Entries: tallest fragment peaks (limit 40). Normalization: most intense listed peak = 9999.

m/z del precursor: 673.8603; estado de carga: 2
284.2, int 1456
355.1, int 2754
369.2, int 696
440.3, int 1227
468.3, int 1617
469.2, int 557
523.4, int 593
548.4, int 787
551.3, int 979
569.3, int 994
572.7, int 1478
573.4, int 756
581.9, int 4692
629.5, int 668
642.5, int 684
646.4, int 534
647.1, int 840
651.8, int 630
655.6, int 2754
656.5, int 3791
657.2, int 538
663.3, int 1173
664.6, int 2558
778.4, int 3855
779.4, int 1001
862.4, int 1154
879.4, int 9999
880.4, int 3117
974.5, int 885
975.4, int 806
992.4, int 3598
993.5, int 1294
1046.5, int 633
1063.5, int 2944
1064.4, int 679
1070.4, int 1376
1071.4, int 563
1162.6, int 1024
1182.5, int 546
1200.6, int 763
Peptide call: AIVALTDDSNSIK - confident
PTMs: none | Formula: C57H99N15O22 | Calculated mass: 1345.7089 Da | Precursor mass error: -2.1 ppm | Matched intensity: 79% | Cleavages seen: 8 of 12
Assignments:
548.4 → y(5)
663.3 → y(6)
778.4 → y(7)
879.4 → y(8)
992.4 → y(9)
1063.5 → y(10)
1162.6 → y(11)
581.9 → y(11)^2
284.2 → b(3)
355.1 → b(4)
468.3 → b(5)
569.3 → b(6)
1200.6 → b(12)
646.4 → y(6)-NH3
974.5 → y(9)-H2O
1046.5 → y(10)-NH3
523.4 → y(10)-H2O^2
629.5 → y(12)-H2O^2
551.3 → b(6)-H2O
1070.4 → b(11)-NH3
1182.5 → b(12)-H2O
440.3 → y(8)^2 or a(5)
664.6 → precursor-H2O^2
469.2 → b(5) M+1
779.4 → y(7) M+1
880.4 → y(8) M+1
993.5 → y(9) M+1
1064.4 → y(10) M+1
1071.4 → b(11)-NH3 M+1

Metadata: Peptides were produced with trypsin as the protease. Fragmentation: CID; instrument: LTQ Orbitrap Velos. Fragment m/z values are accurate only to about 0.5.